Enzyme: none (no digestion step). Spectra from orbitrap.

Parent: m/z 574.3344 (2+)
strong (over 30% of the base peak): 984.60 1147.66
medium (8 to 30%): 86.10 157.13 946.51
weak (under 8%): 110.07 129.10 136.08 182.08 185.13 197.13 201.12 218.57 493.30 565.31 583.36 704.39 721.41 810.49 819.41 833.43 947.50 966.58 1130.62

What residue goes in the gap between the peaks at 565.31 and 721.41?
gap=156.10; residue=arginine (R); residue mass=156.10

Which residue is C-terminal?
Tyrosine, i.e. Y.

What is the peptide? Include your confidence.
AIIERVQRY
Confidence: 99%

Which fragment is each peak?
L/I immonium 86.10; Y immonium 136.08; a2 157.13; y1 182.08; b2 185.13; y4 565.31; b5 583.36; y5-NH3 704.39; y5 721.41; b7 810.49; y6-NH3 833.43; y7-NH3 946.51; b8 966.58; precursor 1147.66

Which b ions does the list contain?
b2, b5, b7 and b8.